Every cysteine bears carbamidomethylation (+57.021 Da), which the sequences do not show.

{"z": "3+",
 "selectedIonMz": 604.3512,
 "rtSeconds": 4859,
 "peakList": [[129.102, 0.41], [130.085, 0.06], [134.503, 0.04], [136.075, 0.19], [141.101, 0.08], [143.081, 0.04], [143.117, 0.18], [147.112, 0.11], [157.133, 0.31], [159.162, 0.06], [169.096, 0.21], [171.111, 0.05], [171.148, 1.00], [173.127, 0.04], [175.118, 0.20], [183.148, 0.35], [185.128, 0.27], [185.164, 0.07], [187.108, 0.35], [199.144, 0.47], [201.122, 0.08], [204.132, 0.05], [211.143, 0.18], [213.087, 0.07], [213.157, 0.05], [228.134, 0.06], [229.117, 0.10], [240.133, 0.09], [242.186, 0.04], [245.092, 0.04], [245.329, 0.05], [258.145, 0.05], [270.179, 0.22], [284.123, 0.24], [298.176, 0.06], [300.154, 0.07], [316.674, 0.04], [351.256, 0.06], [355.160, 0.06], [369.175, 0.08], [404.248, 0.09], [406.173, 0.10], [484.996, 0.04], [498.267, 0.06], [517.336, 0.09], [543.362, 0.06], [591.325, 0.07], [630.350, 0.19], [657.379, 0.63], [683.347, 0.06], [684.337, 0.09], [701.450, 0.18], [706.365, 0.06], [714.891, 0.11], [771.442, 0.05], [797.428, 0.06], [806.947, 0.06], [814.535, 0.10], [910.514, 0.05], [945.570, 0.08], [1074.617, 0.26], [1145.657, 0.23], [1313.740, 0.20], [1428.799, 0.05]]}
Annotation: 147.112 = y(1) +K, 404.248 = y(3) +KE, 517.336 = y(4) +L, 701.450 = y(6) +AI, 814.535 = y(7) +L, 945.570 = y(8) +M, 1074.617 = y(9) +E, 1145.657 = y(10) +A, 1313.740 = y(12) +PA, 657.379 = y(12)++, 714.891 = y(13)++ +D, 771.442 = y(14)++ +L, 806.947 = y(15)++ +A, 199.144 = b(2) +VV, 270.179 = b(3) +A, 129.102 = y(1)-H2O, 130.085 = y(1)-NH3, 258.145 = y(2)-H2O, 706.365 = y(13)-NH3++, 171.148 = a(2), 242.186 = a(3), 141.101 = internal PA-CO, 143.081 = internal AA, 143.117 = internal VA-CO, 157.133 = internal AL-CO, 169.096 = internal PA, 171.111 = internal VA, 185.128 = internal AL, 201.122 = internal LD-CO, 213.087 = internal DP, 229.117 = internal LD, 240.133 = internal PAA, 284.123 = internal DPA, 300.154 = internal ALD, 355.160 = internal DPAA, 369.175 = internal PAAE
Proposed sequence: VVALDPAAEMLAILKEK (99%)
PTMs: none; Theoretical neutral mass: 1810.0274 Da; Mass error: +2.4 ppm; Explained intensity: 70%; Bond coverage: 12 of 16; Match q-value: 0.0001; Precursor neutral mass: 1810.032 Da; Stretches of unproven order: P6-A7, A12-I13, K15-E16

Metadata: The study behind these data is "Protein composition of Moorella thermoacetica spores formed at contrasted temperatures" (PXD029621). Sample species: Moorella thermoacetica ATCC 39073. Protease used: trypsin. Measured on Exactive Plus (HCD).